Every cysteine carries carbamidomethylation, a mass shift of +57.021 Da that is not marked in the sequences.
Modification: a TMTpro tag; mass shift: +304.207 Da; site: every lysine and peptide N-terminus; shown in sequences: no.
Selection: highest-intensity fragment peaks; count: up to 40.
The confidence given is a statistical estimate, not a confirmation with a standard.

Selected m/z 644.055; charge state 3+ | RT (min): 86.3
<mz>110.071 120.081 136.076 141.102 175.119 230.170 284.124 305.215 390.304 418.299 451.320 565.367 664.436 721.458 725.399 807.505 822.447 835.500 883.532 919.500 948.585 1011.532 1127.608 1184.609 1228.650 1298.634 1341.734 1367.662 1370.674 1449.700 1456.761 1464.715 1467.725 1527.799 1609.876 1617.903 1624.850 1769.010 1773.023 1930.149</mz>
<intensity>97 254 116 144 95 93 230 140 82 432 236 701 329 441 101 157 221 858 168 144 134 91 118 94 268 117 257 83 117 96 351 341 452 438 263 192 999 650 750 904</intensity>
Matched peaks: no assignments
Matches: unassigned
Precursor neutral mass: 1929.143 Da

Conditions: Species: Rattus norvegicus. Conditions of this sample: material: hippocampus; time: aged (70 weeks old at start); tmt mix: ethanol gavage and water gavage rats; fraction: 7. Digestion enzyme: trypsin. Acquisition instrument: Q Exactive HF.